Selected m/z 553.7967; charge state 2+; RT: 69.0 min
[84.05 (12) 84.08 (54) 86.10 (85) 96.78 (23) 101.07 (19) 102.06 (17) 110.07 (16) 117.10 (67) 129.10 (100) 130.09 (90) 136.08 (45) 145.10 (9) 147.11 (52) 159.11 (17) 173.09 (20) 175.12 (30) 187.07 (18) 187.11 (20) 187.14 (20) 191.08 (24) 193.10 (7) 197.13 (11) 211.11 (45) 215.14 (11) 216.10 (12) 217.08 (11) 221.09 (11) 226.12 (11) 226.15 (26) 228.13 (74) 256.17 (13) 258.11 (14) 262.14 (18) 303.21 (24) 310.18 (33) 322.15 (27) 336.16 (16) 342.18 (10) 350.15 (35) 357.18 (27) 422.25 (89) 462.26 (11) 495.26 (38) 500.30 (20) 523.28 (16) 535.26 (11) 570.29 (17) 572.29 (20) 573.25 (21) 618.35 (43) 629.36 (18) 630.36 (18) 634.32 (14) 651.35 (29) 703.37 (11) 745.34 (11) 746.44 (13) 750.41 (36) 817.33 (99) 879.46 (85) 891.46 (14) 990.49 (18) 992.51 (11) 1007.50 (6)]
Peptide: VQEVQNVYK
Match confidence: firm, 99%
Elemental formula: C49H79N13O16
Calculated monoisotopic mass: 1105.5768 Da
Error: +1.9 ppm
Bond coverage: 7 of 8
Termini: one end was not made by the enzyme
Residues whose order the peaks leave open: N6-V7
Peak identities:
- y1-H2O+, 129.10
- y1-NH3+, 130.09
- y7+, 879.46
- b2+, 228.13
- immonium K-NH3, 84.08
- y1+, 147.11
- immonium Y, 136.08
- b2-NH3+, 211.11
- y8-H2O++, 495.26
- y6+, 750.41
- y2+, 310.18
- y5+, 651.35
- b3+, 357.18
- immonium Q, 101.07
- y8-NH3+, 990.49
- y4++, 262.14
- immonium E, 102.06
- y4+, 523.28
- y5-NH3+, 634.32
- immonium E-H2O, 84.05
- VQN internal, 342.18
- y8+, 1007.50

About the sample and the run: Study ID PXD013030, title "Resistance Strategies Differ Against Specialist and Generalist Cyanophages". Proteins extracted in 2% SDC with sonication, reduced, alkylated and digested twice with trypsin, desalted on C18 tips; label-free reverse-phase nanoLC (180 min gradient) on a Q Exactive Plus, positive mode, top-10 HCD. Sample conditions: organism: Synechococcus; treatment: cyanophage infection. The digesting enzyme was trypsin. How were the ions fragmented? By HCD.